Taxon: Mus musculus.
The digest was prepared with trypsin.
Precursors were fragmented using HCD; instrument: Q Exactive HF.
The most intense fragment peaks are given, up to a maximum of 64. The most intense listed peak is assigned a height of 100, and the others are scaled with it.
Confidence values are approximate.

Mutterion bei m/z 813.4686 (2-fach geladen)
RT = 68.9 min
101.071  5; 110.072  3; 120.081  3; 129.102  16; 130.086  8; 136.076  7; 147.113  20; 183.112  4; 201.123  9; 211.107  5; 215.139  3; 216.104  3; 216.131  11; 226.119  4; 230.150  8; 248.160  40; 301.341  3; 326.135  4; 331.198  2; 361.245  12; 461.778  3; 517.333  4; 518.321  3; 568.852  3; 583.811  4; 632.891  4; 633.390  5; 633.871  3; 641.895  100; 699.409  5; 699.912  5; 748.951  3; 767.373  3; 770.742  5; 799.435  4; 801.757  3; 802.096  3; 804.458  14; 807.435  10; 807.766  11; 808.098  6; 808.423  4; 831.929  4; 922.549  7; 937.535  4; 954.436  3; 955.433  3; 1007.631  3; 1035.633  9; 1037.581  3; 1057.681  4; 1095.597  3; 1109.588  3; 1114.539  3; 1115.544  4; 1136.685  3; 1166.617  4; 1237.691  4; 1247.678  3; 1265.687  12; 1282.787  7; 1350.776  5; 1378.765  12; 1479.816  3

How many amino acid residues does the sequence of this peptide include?
It contains 15 residues.

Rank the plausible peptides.
#1 EVDPQGLRTIGVITK (firm)

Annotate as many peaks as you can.
y1 = 147.113; y2 = 248.160; y3 = 361.245; y5 = 517.333; y10 = 1057.681; y12 = 1282.787; y12 2+ = 641.895; y13 2+ = 699.409; y14 2+ = 748.951; b10 = 1109.588; b11 = 1166.617; b11 2+ = 583.811; b12 = 1265.687; b13 = 1378.765; b14 = 1479.816; y1-H2O = 129.102; y1-NH3 = 130.086; y2-H2O = 230.150; y12-H2O 2+ = 632.891; b2-H2O = 211.107; b3-H2O = 326.135; b12-H2O = 1247.678; a2 = 201.123; a12 = 1237.691; a13 = 1350.776; precursor-H2O 2+ = 804.458; internal TI = 215.139; internal PQ = 226.119; imm(Q) = 101.071; y12-H2O 2+ M+1 = 633.390; y13 2+ M+1 = 699.912

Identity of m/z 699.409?
The m/z 699.409 peak is y13 2+, meaning the last 13 residues (DPQGLRTIGVITK), charge 2+.

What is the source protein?
Dynamin-2 (Dnm2, P39054), residues 192 to 206; the same sequence is also encoded elsewhere (other genes: 1).

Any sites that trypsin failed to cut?
missed=1; after R8.

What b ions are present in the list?
b10, b11, b12, b13 and b14.